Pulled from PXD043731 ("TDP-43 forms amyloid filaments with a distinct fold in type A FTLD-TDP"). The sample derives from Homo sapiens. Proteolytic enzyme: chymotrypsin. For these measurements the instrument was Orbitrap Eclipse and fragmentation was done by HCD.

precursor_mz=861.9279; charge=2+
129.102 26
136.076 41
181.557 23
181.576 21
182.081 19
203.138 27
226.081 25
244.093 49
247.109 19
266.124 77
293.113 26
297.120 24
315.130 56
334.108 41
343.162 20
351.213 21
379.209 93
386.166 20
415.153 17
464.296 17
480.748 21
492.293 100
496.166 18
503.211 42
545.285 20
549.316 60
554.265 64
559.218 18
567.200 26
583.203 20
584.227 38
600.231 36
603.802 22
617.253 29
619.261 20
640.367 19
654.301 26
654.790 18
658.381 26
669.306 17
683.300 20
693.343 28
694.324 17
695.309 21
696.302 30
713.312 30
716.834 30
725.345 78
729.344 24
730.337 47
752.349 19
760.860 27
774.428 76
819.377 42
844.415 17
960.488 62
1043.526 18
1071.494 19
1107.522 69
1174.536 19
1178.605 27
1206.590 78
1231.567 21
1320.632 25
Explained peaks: 203.138 y2+, 226.081 int NE-H2O, 244.093 int NE, 247.109 int M[Oxidation]V, 266.124 b3+, 297.120 int NEA-H2O, 315.130 int NEA, 334.108 int GEM[Oxidation], 343.162 int VNE, 351.213 a4+, 379.209 b4+, 386.166 int NEAA, 464.296 a5+, 480.748 b11++, 492.293 b5+, 549.316 b6+, 554.265 b12++, 559.218 int PGAGEM[Oxidation], 603.802 b13++, 716.834 b15-NH3++, 725.345 b15++, 752.349 b16-NH3++, 760.860 b16++, 774.428 b9+, 960.488 b11+, 1043.526 b12-CH4SO+, 1107.522 b12+, 1174.536 y12+, 1178.605 a13+, 1206.590 b13+, 1231.567 y13+, 1320.632 b14+
Leading candidate: GAHILGPGAGEM[Oxidation]VNEAAL
Conf.: 99%
PTMs: oxidation on M12 | Calculated monoisotopic mass: 1721.8407 Da | Error: +0.3 ppm | Intensity explained: 62% | Backbone bonds with an ion: 11 of 17 | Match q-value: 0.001 | Source protein: Dihydrolipoyl dehydrogenase, mitochondrial (DLD, P09622) | Residues: 452-469 | Residues the ladder does not order: G1-H3, P7-A9, G10-E11, A17-L18